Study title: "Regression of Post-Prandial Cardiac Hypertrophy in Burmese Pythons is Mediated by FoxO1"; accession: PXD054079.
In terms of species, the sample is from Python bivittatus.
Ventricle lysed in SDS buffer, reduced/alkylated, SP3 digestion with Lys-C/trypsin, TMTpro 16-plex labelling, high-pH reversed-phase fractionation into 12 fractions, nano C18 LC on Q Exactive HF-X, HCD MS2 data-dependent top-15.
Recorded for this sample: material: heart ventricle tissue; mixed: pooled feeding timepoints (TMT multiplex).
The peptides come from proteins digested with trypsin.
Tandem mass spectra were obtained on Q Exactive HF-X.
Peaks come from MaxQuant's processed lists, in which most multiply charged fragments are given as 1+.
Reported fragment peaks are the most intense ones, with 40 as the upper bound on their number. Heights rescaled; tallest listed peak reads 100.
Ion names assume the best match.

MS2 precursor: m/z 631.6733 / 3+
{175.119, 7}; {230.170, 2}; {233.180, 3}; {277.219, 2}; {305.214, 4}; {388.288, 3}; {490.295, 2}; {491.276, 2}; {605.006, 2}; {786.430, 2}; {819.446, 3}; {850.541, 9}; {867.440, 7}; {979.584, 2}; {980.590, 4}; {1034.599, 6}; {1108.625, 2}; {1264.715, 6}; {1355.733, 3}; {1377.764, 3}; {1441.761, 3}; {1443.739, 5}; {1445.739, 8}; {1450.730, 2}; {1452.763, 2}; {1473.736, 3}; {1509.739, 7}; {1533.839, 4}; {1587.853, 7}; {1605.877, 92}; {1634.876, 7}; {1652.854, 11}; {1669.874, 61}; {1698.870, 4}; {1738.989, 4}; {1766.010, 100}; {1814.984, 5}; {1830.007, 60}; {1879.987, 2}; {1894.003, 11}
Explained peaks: y1+ +R 175.119, y5+ 850.541, y6+ +E 979.584, y6++ 490.295, y7+ +E 1108.625, y10+ +SM(ox)V 1441.761, y10-CH4SO+ 1377.764, cleaved tag 305.214
Assignment: (tmtpro)-M(ox)SM(ox)VEEGSVK(tmtpro)R (probable, 90%)
Modified residues: a TMTpro tag on the N-terminus, oxidation on M1, oxidation on M3 and a TMTpro tag on K10
Theoretical neutral mass: 1891.9993 Da
Precursor mass error: -0.6 ppm
Intensity explained: 7%
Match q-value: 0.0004
Taxon: Python bivittatus
Observed mass: 1891.998 Da
Stretches of unproven order: S2-V4, G7-K10